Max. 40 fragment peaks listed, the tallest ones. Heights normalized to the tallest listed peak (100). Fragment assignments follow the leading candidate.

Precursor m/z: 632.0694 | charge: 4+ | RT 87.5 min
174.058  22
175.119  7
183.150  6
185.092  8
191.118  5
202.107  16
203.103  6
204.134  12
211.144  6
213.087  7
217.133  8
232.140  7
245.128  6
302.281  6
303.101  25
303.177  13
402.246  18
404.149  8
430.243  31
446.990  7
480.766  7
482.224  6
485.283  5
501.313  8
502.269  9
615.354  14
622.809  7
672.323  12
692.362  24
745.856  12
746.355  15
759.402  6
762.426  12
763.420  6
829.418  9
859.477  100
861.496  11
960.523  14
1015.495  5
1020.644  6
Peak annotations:
m/z 204.134: y_2
m/z 482.224: y_4
m/z 692.362: y_6
m/z 829.418: y_7
m/z 1015.495: y_8
m/z 672.323: y_11^2
m/z 745.856: y_12^2
m/z 502.269: b_5
m/z 759.402: b_8
m/z 746.355: y_12^2 iso1
What it could be:
1) VAM(ox)LAVTGYLFAEQWHPLYDGK, 90%
Molecular formula: C119H173N27O32S
Calculated monoisotopic mass: 2524.2461 Da
Explained intensity: 21%
Backbone bonds with an ion: 9 of 21
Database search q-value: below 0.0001
Protein match: Light harvesting complex protein (LHCP29, D7FPU8)
Position in protein: 84-105
Species: Ectocarpus siliculosus

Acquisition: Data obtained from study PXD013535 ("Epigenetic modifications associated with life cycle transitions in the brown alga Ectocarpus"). Organism: Ectocarpus siliculosus. Conditions of this sample: strain: Ec32; material: histones from isolated nuclei; extract: acid-extracted histones, SDS-PAGE gel band, protease digest. Peptides were generated by digestion with trypsin. The instrument in this experiment was Q Exactive HF-X; ions were fragmented by HCD.